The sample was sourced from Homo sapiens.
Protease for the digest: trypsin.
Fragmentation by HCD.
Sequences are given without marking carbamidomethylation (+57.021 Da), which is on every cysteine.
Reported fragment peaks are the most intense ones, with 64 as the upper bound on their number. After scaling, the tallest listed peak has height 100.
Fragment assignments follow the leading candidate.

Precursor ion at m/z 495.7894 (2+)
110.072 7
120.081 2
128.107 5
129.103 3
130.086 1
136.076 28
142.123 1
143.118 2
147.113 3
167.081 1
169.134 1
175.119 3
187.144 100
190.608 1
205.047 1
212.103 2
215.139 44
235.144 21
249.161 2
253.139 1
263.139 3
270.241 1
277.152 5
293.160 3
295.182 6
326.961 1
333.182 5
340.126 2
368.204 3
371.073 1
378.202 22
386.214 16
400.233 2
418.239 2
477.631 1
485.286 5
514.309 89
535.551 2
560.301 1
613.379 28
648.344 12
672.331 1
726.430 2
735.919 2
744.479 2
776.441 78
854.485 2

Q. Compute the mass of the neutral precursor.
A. 989.564 Da. Working: subtract the proton mass 1.00728 from the m/z, then multiply by 2.

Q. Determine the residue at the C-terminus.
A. K (lysine).

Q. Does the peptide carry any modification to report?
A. Nope.

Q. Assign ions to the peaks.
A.
147.113,y1 +K
514.309,y4 +PNR
613.379,y5 +V
776.441,y6 +Y
215.139,b2 +TL
378.202,b3 +Y
129.103,y1-H2O
130.086,y1-NH3
400.233,y3-NH3
187.144,a2
212.103,int(PN)
235.144,int(YV-CO)
249.161,int(LY-CO)
263.139,int(YV)
277.152,int(LY)
368.204,int(PNR)
136.076,imm(Y)

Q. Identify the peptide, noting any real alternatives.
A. TLYVPNRK
Confidence: 0.95

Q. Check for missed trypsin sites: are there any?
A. 1, namely after R7.